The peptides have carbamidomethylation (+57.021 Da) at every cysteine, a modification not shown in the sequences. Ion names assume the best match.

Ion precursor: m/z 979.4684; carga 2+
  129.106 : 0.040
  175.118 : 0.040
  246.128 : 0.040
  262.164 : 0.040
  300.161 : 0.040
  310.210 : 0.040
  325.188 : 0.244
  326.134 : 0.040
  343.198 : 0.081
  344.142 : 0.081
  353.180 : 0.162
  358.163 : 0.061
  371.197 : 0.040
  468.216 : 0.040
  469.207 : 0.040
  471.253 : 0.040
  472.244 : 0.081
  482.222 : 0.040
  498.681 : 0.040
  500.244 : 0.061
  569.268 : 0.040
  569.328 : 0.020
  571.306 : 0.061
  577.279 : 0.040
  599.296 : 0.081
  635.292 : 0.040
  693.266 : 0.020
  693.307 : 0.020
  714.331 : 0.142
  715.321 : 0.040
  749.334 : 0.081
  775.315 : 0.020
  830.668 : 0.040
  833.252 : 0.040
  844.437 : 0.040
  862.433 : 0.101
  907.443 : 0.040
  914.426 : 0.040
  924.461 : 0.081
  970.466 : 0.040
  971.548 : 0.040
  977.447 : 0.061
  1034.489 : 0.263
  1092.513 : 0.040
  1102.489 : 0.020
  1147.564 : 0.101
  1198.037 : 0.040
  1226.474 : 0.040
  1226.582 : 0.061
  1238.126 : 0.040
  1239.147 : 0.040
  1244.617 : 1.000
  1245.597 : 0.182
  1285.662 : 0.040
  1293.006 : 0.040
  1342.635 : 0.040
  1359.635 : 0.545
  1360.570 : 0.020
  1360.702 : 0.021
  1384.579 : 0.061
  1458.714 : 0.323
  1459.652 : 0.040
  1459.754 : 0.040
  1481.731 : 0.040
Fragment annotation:
- y11, 1244.617
- y12, 1359.635
- y13, 1458.714
- y9, 1034.489
- b4-H2O, 353.180
- b7, 714.331
- y7, 862.433
- y10, 1147.564
- a4, 343.198
- a5, 472.244
- b6, 599.296
- y6, 749.334
- b9, 924.461
- y11-H2O, 1226.582
- b5, 500.244
- a6, 571.306
- y8, 977.447
- y1, 175.118
- b4, 371.197
- b5-H2O, 482.222
- y5, 635.292
- parent-H2O++, 970.466
- y12-NH3, 1342.635
Sequence: EAGIEVDPLGDLNTETER
Match confidence: 99%
Lower-ranked matches: n/a
Mods: none; Formula: C81H132N22O34; Precursor mass error: -2.7 ppm; Intensity explained: 64%; Backbone bonds with an ion: 11 of 17

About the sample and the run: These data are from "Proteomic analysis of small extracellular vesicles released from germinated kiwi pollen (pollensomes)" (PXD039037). The sample was obtained from Actinidia chinensis. For digestion, trypsin was used. The mass spectrometer was TripleTOF 6600.